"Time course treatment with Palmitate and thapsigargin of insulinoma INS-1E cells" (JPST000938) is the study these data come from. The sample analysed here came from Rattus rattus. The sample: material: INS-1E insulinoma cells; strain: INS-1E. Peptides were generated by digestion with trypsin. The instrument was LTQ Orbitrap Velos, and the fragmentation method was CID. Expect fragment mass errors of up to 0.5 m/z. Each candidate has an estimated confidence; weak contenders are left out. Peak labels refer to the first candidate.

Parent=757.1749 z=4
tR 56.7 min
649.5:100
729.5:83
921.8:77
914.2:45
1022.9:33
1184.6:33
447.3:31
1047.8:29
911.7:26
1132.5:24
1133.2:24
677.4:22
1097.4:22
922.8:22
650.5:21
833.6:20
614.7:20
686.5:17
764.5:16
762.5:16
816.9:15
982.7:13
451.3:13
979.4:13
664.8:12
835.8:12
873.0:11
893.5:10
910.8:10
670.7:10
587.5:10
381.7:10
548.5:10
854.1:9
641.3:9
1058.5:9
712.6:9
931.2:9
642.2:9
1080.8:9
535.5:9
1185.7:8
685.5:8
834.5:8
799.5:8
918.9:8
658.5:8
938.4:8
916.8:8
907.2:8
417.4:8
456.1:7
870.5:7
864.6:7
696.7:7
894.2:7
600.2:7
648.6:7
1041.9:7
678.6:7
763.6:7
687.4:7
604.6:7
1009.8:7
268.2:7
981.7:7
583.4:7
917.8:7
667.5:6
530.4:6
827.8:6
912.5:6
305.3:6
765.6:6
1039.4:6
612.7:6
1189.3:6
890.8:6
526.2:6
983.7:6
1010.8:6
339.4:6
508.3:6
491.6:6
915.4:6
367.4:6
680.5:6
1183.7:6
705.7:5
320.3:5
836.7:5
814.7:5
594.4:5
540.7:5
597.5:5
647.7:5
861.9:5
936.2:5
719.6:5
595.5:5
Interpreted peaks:
451.3: y1 +K[+304.2054]
649.5: y3 +DT[-18.0106]
762.5: y4 +L
833.6: y5 +A
816.9: y12++
873.0: y13++ +I
921.8: y14++ +P
979.4: y15++ +D
1022.9: y16++ +S
1058.5: y17++ +A
447.3: b2 +[+304.2054]-AA
548.5: b3 +T
677.4: b4 +E
764.5: b5 +S
1184.6: b9
835.8: b13++
914.2: b14++ +R
1047.8: b17++ +PVA
1097.4: b18++ +V
1132.5: b19++ +A
1189.3: b20++ +L
530.4: b3-H2O
893.5: b6-H2O
650.5: y3 iso1
763.6: y4 iso1
765.6: b5 iso1
834.5: y5 iso1
1185.7: b9 iso1
Top hit: [+304.2054]-AATESFASDPILYRPVAVALDT[-18.0106]K[+304.2054] - 65%; [+304.2054]-AATESFASDPILYRPVAVALD[-18.0106]TK[+304.2054] - 25%
The peaks do not settle the modification site.